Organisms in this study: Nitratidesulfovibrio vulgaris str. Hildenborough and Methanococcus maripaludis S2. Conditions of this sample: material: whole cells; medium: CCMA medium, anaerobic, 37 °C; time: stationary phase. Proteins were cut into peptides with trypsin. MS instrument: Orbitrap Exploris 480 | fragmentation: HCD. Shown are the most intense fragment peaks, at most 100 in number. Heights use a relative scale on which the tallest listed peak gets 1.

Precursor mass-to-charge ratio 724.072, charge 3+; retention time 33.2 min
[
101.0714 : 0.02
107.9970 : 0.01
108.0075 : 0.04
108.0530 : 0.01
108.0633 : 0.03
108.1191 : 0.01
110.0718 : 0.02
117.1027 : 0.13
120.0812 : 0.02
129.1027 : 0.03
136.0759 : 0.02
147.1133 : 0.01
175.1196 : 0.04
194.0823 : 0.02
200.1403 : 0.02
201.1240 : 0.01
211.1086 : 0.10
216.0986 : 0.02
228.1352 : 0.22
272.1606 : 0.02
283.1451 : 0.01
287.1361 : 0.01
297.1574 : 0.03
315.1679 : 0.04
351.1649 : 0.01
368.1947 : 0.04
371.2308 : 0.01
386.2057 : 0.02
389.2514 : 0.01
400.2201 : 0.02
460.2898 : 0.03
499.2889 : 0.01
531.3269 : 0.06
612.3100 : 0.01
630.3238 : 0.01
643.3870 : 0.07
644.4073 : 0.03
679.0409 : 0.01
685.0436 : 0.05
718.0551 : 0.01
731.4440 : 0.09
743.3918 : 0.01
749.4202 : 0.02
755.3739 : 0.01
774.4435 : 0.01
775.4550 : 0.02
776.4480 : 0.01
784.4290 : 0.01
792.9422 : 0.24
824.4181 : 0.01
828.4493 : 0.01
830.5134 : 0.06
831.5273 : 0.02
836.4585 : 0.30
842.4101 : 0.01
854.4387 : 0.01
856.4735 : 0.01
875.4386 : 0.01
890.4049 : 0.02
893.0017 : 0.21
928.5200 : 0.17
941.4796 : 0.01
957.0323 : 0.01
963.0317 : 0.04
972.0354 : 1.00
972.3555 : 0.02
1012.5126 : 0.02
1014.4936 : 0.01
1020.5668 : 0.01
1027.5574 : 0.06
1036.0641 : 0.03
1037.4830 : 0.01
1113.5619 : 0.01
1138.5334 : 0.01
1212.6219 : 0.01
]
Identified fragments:
m/z 101.0714: immonium Q
m/z 175.1196: y1
m/z 200.1403: a2
m/z 201.1240: internal LS
m/z 211.1086: b2-NH3
m/z 216.0986: internal QS
m/z 228.1352: b2
m/z 272.1606: internal SAL
m/z 287.1361: internal QSA
m/z 297.1574: b3-H2O
m/z 315.1679: b3
m/z 368.1947: b4-H2O
m/z 371.2308: internal VSLA
m/z 386.2057: b4
m/z 389.2514: y3
m/z 400.2201: internal QSAL
m/z 460.2898: y4
m/z 499.2889: b5
m/z 531.3269: y5
m/z 612.3100: b12-H2O++
m/z 643.3870: y12++
m/z 644.4073: y6
m/z 731.4440: y7
m/z 784.4290: y15-NH3++
m/z 792.9422: y15++
m/z 830.5134: y8
m/z 836.4585: y16++
m/z 893.0017: y17++
m/z 928.5200: y18++
m/z 963.0317: y19-H2O++
m/z 972.0354: y19++
m/z 1027.5574: y20-NH3++
m/z 1036.0641: y20++
Sequence: VQSALSPSDREAVVSLAATLR (very high)
PTMs: none
Formula: C92H160N28O32
Calculated mass: 2169.1753 Da
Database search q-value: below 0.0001
Protein: Peptidase, M16 family (DVU_0941, Q72DI8)
Location: 475-495